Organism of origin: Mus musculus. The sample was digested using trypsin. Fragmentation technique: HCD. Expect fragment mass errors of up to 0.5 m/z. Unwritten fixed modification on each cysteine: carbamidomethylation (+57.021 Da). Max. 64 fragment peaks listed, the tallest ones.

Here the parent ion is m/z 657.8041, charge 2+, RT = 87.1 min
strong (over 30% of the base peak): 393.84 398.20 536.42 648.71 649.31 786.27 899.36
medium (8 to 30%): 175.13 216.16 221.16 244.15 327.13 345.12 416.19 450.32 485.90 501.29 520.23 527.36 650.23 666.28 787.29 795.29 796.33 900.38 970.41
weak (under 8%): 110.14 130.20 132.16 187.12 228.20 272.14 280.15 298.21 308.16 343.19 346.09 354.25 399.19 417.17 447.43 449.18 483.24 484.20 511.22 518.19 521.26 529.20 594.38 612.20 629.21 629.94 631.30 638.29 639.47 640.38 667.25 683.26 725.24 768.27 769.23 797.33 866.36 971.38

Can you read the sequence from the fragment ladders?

Precursor record: m/z 657.8041 | charge 2+ | neutral mass 1313.594 Da.

The y series is read from the C-terminus and starts from water plus a proton (19.018):
y1 175.13: +156.11 = R
y3 449.18: +274.05 = a mass that would fit C(+57.02) + N, or H + H
y4 520.23: +71.05 = A
y6 786.27: +266.04 = a mass that would fit E + H
y7 899.36: +113.09 = L/I
y8 970.41: +71.05 = A
Delta mass, final y ion to intact peptide (MH+): 344.19 = a gap (residues unknown)

b series (read from the N-terminus; start 1.007, a proton):
b2 244.15: +243.14 = a mass that would fit D + K/Q, or E + N, or G + W, or R + S
b3 345.12: +100.97 = T
b4 416.19: +71.07 = A
b5 529.20: +113.01 = L/I
b6 666.28: +137.08 = H
b7 795.29: +129.01 = E
b8 866.36: +71.07 = A
Mass difference, last b ion to MH+ minus H2O: 430.23 = a gap (residues unknown)

Combined: [243.14 Da]TALHEA[274.05 Da]R. These steps give only the mass of each gap. Read L as L or I.

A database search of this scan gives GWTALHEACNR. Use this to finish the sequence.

- GW: calculated 243.101, observed 243.14
- C(cam)N: calculated 274.074, observed 274.05
Its calculated mass is 1313.594 Da, and the precursor gives 1313.594.

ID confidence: very high, 99%
Assignments: [(110.14, "H immonium"), (175.13, "y(1)"), (216.16, "a(2)"), (244.15, "b(2)"), (272.14, "y(2)-NH3"), (327.13, "b(3)-H2O"), (345.12, "b(3)"), (393.84, "y(6)(2+)"), (398.20, "b(4)-H2O or b(7)(2+)"), (416.19, "b(4)"), (417.17, "b(4) 13C"), (449.18, "y(3)"), (450.32, "y(7)(2+)"), (485.90, "y(8)(2+)"), (501.29, "a(5)"), (511.22, "b(5)-H2O"), (520.23, "y(4)"), (521.26, "y(4) 13C"), (527.36, "y(9)-H2O(2+)"), (529.20, "b(5)"), (536.42, "y(9)(2+)"), (631.30, "y(5)-H2O"), (638.29, "a(6)"), (648.71, "prec-H2O(2+)"), (666.28, "b(6)"), (667.25, "b(6) 13C"), (768.27, "y(6)-H2O"), (786.27, "y(6)"), (787.29, "y(6) 13C"), (795.29, "b(7)"), (866.36, "b(8)"), (899.36, "y(7)"), (900.38, "y(7) 13C"), (970.41, "y(8)"), (971.38, "y(8) 13C")]